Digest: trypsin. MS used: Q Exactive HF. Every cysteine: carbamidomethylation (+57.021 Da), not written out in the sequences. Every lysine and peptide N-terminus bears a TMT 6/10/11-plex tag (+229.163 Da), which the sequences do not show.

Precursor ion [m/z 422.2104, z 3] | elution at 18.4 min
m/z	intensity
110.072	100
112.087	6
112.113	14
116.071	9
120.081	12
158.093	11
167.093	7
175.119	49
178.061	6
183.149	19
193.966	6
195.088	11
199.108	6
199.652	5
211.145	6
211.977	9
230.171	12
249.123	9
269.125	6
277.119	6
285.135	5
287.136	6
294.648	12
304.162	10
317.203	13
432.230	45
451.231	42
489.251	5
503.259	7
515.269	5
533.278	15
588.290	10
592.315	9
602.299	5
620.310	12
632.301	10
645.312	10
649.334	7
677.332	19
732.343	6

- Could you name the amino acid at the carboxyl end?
  R = arginine.

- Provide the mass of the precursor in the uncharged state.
  Taking the proton mass 1.00728 off the m/z and then multiplying by 3 gives 1263.609 Da.

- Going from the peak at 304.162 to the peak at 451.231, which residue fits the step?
  Spacing 147.069 -> phenylalanine (F), residue mass 147.068.

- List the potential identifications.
  - SDTSGHFER, probability 0.99

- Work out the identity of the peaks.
  110.072 -> Imm-H, 112.087 -> Imm-R-NH3, 120.081 -> Imm-F, 158.093 -> y1-NH3, 167.093 -> internal-GH-CO, 175.119 -> y1, 195.088 -> internal-GH, 230.171 -> whole tag, 249.123 -> internal-FE-CO, 277.119 -> internal-FE, 285.135 -> internal-HF, 287.136 -> y2-NH3, 294.648 -> y4++, 304.162 -> y2, 317.203 -> b1, 432.230 -> b2, 451.231 -> y3, 515.269 -> b3-H2O, 533.278 -> b3, 588.290 -> y4, 592.315 -> a4, 602.299 -> b4-H2O, 620.310 -> b4, 645.312 -> y5, 649.334 -> a5, 677.332 -> b5, 732.343 -> y6

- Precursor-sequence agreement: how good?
  The error is +3.7 ppm relative to the theoretical m/z of 422.2088.

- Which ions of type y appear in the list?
  y1, y2, y3, y4, y5 and y6.

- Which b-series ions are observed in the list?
  b1, b2, b3, b4 and b5.